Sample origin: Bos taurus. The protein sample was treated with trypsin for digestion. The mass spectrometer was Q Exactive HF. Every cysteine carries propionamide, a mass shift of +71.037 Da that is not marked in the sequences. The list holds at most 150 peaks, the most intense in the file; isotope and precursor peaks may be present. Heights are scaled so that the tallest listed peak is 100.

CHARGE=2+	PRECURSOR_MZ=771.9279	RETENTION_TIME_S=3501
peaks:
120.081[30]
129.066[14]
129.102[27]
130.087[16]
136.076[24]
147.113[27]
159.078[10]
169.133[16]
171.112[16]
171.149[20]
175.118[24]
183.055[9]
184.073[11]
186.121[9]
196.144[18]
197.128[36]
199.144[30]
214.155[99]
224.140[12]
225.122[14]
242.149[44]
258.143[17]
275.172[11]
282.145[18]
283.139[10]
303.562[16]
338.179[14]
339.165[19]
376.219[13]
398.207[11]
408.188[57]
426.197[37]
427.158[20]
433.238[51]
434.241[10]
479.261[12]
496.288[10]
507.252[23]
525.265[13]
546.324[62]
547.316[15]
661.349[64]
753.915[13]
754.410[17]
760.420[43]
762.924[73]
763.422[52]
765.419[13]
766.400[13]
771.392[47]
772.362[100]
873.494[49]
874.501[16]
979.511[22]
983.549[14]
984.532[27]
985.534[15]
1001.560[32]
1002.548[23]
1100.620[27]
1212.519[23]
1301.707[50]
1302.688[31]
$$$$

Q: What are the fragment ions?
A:
| m/z | ion |
|---|---|
| 129.102 | y1-H2O |
| 130.087 | y1-NH3 |
| 147.113 | y1 |
| 159.078 | internal GT |
| 171.112 | internal LG |
| 214.155 | a2 |
| 224.140 | b2-H2O |
| 225.122 | b2-NH3 |
| 242.149 | b2 |
| 258.143 | y2-NH3 |
| 275.172 | y2 |
| 282.145 | b3-NH3 |
| 338.179 | b4-H2O |
| 339.165 | b4-NH3 |
| 376.219 | y3 |
| 426.197 | b5-NH3 |
| 433.238 | y4 |
| 434.241 | y4+i |
| 525.265 | b6-NH3 |
| 546.324 | y5 |
| 661.349 | y6 |
| 760.420 | y7 |
| 762.924 | precursor-H2O(2+) |
| 763.422 | precursor-H2O(2+)+i |
| 765.419 | b8-H2O |
| 766.400 | b8-NH3 |
| 873.494 | y8 |
| 874.501 | y8+i |
| 979.511 | b10-H2O |
| 983.549 | y9-H2O |
| 984.532 | y9-NH3 |
| 985.534 | y9-NH3+i |
| 1001.560 | y9 |
| 1100.620 | y10 |
| 1301.707 | y13 |

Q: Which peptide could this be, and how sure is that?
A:
1. QLGGSVQLVDIGTQK, 99%